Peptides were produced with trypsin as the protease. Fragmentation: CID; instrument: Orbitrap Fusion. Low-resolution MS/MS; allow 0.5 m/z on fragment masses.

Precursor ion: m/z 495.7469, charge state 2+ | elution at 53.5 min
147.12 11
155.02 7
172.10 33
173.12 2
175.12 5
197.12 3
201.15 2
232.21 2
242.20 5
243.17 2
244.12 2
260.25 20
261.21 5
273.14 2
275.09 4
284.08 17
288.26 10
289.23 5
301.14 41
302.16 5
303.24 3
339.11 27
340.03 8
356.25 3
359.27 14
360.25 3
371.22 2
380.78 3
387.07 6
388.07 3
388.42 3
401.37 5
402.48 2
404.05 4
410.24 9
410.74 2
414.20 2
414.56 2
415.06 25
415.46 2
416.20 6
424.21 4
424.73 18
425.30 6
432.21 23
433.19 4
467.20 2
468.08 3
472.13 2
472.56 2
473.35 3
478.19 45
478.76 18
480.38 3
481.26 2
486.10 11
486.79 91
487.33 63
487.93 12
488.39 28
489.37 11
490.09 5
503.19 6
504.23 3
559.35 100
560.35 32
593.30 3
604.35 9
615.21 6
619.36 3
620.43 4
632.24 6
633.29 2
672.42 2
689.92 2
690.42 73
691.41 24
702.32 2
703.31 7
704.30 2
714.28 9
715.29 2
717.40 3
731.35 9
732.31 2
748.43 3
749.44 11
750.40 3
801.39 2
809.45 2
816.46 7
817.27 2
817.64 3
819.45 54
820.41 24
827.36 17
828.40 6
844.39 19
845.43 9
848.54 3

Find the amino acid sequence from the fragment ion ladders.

Given a precursor m/z of 495.7469 and a charge of 2+, the neutral mass equals 989.479 Da.

With water plus a proton (19.018) as the starting point, the y ladder from the C-terminus reads:
y1 147.12: +128.10 = K/Q
y2 260.25: +113.13 = L/I
y3 359.27: +99.02 = V
y5 559.35: +200.08 = a mass that would fit A + E, or L/I + S, or T + V
y6 690.42: +131.07 = M
y7 819.45: +129.03 = E
Spacing between the final y ion and MH+: 171.04 = a mass that would fit G + N

The b-ion series, read from the N-terminus, with a start of 1.007 (one proton):
b2 172.10: +171.09 = a mass that would fit G + N
b3 301.14: +129.04 = E
b4 432.21: +131.07 = M
b5 503.19: +70.98 = A
b6 632.24: +129.05 = E
b7 731.35: +99.11 = V
b8 844.39: +113.04 = L/I
Spacing between the final b ion and MH+ minus water: 128.09 = K/Q

Reading, N- to C-terminus: [171.09]EMAEVL(K/Q) (unresolved stretches are given as masses). L is written for L/I.

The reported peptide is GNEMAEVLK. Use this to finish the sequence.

171.09: GN, 171.064 by calculation
Total: 989.485 Da calculated, 989.479 Da from the precursor.

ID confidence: 99%
Annotation:
y(1): 147.12
b(2)-NH3: 155.02
b(2): 172.10
y(2)-H2O: 242.20
y(2): 260.25
a(3): 273.14
b(3)-NH3: 284.08
b(3): 301.14
y(3): 359.27
y(3) iso1: 360.25
y(7)^2: 410.24
b(4)-H2O: 414.20
b(4)-NH3: 415.06
b(4): 432.21
b(4) iso1: 433.19
precursor-H2O^2: 486.79
b(5): 503.19
y(5): 559.35
y(5) iso1: 560.35
b(6)-NH3: 615.21
b(6): 632.24
b(6) iso1: 633.29
y(6)-H2O: 672.42
y(6): 690.42
y(6) iso1: 691.41
b(7)-NH3: 714.28
b(7)-NH3 iso1: 715.29
b(7): 731.35
b(7) iso1: 732.31
a(8): 816.46
y(7): 819.45
y(7) iso1: 820.41
b(8)-NH3: 827.36
b(8)-NH3 iso1: 828.40
b(8): 844.39
b(8) iso1: 845.43